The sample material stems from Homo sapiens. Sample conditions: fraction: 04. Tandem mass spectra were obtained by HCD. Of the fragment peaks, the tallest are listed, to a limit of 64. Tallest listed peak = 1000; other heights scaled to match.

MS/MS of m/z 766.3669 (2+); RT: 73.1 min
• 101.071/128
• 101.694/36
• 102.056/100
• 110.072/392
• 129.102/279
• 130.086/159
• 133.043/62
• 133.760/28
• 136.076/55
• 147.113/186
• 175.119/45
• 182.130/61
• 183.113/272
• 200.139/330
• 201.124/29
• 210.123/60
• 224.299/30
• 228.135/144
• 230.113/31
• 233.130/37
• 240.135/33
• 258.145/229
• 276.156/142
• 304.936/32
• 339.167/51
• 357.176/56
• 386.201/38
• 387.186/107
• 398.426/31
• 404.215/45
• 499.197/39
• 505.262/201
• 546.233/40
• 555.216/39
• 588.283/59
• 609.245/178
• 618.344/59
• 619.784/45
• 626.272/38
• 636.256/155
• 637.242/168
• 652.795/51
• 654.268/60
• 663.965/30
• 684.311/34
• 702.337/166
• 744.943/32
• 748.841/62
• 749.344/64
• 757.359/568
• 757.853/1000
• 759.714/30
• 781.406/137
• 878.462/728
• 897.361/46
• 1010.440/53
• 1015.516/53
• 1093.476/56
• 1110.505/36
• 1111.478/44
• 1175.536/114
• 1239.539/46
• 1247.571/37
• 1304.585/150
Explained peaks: 101.071 = a1; 102.056 = immonium E; 110.072 = immonium H; 129.102 = y1-H2O; 130.086 = y1-NH3; 133.043 = immonium C(cam); 136.076 = immonium Y; 147.113 = y1; 200.139 = a2; 210.123 = b2-H2O; 228.135 = b2; 230.113 = int TQ; 258.145 = y2-H2O; 276.156 = y2; 339.167 = b3-H2O; 357.176 = b3; 386.201 = y3-H2O; 387.186 = y3-NH3; 404.215 = y3; 499.197 = b4-H2O; 505.262 = y4; 588.283 = y9 2+; 618.344 = y5; 619.784 = b10-H2O 2+; 626.272 = a5; 636.256 = b5-H2O; 637.242 = b5-NH3; 652.795 = y10 2+; 654.268 = b5; 684.311 = b11-H2O 2+; 702.337 = y11 2+; 757.359 = p-H2O 2+; 757.853 = p-NH3 2+; 781.406 = y6; 878.462 = y7; 897.361 = b7-NH3; 1010.440 = b8-NH3; 1015.516 = y8; 1110.505 = b9-H2O; 1111.478 = b9-NH3; 1175.536 = y9; 1239.539 = b10-NH3; 1304.585 = y10
Assignment: QVEC(cam)HPYLTQEK (0.99)
PTMs: carbamidomethylation on C4
Calculated mass: 1530.7137 Da
Explained intensity: 85%
Cleavages seen: 11 of 11
Measured neutral mass: 1530.719 Da
Residues the ladder does not order: none